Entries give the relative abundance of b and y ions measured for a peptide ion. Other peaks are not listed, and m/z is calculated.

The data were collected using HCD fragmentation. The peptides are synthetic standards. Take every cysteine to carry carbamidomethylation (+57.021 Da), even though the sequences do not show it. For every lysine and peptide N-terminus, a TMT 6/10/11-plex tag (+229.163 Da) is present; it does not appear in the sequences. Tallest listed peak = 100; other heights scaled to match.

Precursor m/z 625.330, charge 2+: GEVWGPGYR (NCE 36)
175.119 100 y1+
287.192 6 b1+
416.234 52 b2+
492.257 19 y4+
515.303 62 b3+
549.278 17 y5+
701.382 50 b4+
735.357 26 y6+
758.403 76 b5+
834.426 38 y7+
912.478 35 b7+
963.468 8 y8+
1075.541 25 b8+

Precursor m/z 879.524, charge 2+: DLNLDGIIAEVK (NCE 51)
345.197 100 b1+
376.276 16 y1+
458.281 23 b2+
475.344 7 y2+
572.324 39 b3+
604.387 2 y3+
675.424 3 y4+
685.408 7 b4+
800.435 26 b5+
857.457 19 b6+
970.541 3 b7+

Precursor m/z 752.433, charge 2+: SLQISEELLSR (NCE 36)
175.119 59 y1+
262.151 15 y2+
317.202 70 b1+
375.235 10 y3+
430.286 45 b2+
488.319 54 y4+
558.345 99 b3+
617.362 37 y5+
671.429 58 b4+
746.404 10 y6+
758.461 30 b5+
833.436 52 y7+
887.504 47 b6+
946.520 42 y8+
1016.546 100 b7+
1074.579 40 y9+
1129.630 50 b8+
1187.663 45 y10+
1242.714 14 b9+

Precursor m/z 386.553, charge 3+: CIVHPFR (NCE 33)
175.119 44 y1+
210.124 26 y3++
278.653 12 y4++
322.187 18 y2+
370.210 4 b4++
390.201 51 b1+
419.240 100 y3+
503.285 54 b2+
556.299 13 y4+
602.353 37 b3+
655.367 2 y5+
739.412 1 b4+
768.452 1 y6+

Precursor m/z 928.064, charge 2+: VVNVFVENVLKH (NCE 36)
156.077 12 y1+
329.239 100 b1+
428.307 56 b2+
513.335 57 y2+
542.350 76 b3+
626.419 30 y3+
641.418 52 b4+
725.487 10 y4+
763.948 2 y11++
788.487 44 b5+
839.530 17 y5+
850.529 55 b11++
887.555 23 b6+
968.573 16 y6+
1016.598 20 b7+
1067.641 14 y7+
1130.641 23 b8+
1214.709 19 y8+
1229.709 19 b9+
1313.778 7 y9+
1342.793 12 b10+
1427.821 9 y10+
1526.889 8 y11+

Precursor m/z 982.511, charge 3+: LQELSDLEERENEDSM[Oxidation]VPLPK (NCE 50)
343.254 40 b1+
376.276 29 y1+
471.313 37 b2+
473.328 100 y2+
586.413 4 y3+
600.355 40 b3+
683.465 8 y4+
713.440 13 b4+
800.472 7 b5+
907.952 1 b13++
915.498 44 b6+
965.466 5 b14++
1008.982 1 b15++
1028.583 7 b7+
1157.625 6 b8+
1286.668 3 b9+